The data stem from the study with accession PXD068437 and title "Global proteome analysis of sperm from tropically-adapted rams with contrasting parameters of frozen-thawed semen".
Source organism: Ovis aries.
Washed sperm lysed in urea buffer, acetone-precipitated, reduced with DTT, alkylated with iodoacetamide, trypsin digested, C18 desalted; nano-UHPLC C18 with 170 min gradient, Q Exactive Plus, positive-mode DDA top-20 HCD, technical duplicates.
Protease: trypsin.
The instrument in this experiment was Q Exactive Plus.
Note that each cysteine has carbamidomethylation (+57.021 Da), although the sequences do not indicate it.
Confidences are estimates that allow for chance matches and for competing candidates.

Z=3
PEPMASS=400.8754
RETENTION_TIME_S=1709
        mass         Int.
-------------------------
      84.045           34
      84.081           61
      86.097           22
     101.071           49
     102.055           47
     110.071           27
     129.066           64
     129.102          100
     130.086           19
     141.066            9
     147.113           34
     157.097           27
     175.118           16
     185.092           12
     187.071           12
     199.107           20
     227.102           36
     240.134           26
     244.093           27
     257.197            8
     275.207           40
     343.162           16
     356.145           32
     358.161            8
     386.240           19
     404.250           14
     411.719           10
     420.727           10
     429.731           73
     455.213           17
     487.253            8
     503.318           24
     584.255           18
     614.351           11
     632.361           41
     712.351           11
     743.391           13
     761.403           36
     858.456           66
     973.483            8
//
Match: VGADPEEVEKK [very strong]
Formula: C51H85N13O20 | Calculated monoisotopic mass: 1199.6034 Da | Precursor error: +0.8 ppm | Matched intensity: 88% | Bonds covered: 9 of 10 | Source protein: A-kinase anchor 110kDa C-terminal domain-containing protein (JEQ12_015055, A0A836ALW4) | Location: 467-477 | Precursor neutral mass: 1199.604 Da | Order not fixed by the main ion series: V1-G2
Explained peaks: 129.102 a2 | 429.731 y7^2 | 858.456 y7 | 129.066 int. GA | 84.081 immonium K-NH3 | 101.071 int. GA-CO | 102.055 immonium E | 632.361 y5 | 275.207 y2 | 761.403 y6 | 227.102 int. PE | 84.045 immonium E-H2O | 147.113 y1 | 356.145 int. PEE | 157.097 b2 | 244.093 int. GAD | 503.318 y4 | 199.107 int. PE-CO | 130.086 y1-NH3 | 386.240 y3-H2O | 584.255 int. PEEVE | 455.213 int. PEEV | 343.162 b4 | 404.250 y3 | 743.391 y6-H2O | 187.071 int. AD | 614.351 y5-H2O | 712.351 int. PEEVEK | 420.727 y7-H2O^2 | 973.483 y8 | 257.197 y2-H2O | 358.161 int. EEV